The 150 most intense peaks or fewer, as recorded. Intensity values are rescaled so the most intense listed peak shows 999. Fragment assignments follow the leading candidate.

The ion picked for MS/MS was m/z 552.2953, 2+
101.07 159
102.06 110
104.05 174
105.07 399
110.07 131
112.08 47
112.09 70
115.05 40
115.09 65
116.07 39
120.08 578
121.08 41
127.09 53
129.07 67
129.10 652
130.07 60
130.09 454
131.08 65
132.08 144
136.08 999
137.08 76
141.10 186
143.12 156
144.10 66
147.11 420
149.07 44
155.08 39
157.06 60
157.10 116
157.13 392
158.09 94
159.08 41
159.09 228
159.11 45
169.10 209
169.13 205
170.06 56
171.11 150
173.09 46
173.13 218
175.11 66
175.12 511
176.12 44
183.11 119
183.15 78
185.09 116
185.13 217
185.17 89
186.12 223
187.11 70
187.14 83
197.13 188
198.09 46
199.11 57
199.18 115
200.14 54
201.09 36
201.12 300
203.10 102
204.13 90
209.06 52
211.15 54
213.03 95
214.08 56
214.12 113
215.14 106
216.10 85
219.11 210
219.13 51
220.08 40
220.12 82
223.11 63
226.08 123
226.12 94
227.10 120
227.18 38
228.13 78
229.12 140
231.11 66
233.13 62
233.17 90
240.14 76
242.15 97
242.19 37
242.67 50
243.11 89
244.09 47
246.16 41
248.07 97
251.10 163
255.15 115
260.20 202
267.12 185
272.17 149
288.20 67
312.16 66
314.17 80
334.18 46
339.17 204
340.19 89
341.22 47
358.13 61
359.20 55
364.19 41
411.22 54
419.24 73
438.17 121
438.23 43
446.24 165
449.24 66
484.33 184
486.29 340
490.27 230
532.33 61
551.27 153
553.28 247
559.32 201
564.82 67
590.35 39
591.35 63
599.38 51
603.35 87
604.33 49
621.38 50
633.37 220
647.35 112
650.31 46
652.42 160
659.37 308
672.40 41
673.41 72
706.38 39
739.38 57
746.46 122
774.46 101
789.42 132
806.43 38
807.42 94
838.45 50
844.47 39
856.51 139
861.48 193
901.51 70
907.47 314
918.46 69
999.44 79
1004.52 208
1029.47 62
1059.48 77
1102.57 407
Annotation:
- 175.12: y(1) +R
- 272.17: y(2) +P
- 419.24: y(3) +F
- 532.33: y(4) +L
- 633.37: y(5) +T
- 746.46: y(6) +I
- 861.48: y(7) +D
- 243.11: b(2) +NQ
- 358.13: b(3) +D
- 158.09: y(1)-NH3
- 255.15: y(2)-NH3
- 226.08: b(2)-NH3
- 101.07: imm Q
- 112.09: imm R-NH3
- 120.08: imm F
- 121.08: imm F isotope
- 176.12: y(1) isotope
First choice: NQDITLFPR (confidence 90%)
Formula: C49H78N14O15
Monoisotopic mass: 1102.5771 Da
Precursor error: -1.0 ppm
Intensity explained: 14%
Cleavages seen: 7 of 8
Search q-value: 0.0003
Protein match: Sacsin (SACS, Q9NZJ4)
Protein positions: 2842-2850
Precursor neutral mass: 1102.576 Da
Order not fixed by the main ion series: N1-Q2

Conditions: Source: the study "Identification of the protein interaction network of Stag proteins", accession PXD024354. This one is from Homo sapiens. Digestion of the proteins employed trypsin. Mass spectrometer: Q Exactive. Processing: isotope clusters collapsed and converted to charge 1; other peaks left as measured.